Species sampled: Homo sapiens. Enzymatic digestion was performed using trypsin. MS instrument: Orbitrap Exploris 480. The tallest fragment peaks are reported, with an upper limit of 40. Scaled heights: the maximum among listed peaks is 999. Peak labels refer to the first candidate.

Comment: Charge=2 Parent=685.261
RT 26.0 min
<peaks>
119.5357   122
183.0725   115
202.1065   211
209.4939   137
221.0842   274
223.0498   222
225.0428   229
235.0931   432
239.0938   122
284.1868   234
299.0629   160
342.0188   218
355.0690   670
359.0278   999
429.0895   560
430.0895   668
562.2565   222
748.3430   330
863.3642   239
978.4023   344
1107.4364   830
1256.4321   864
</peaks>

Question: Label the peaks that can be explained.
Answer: y(10) (1256.4321), y(9) (1107.4364), a(2) (235.0931), y(8) (978.4023), y(6) (748.3430), y(7) (863.3642), y(5) (562.2565)

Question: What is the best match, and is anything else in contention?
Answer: IC[+45.9877]EDDWNSGER, probability 99%

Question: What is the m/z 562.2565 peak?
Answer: The signal at m/z 562.2565 is annotated y(5): the last 5 residues (NSGER), charge 1+.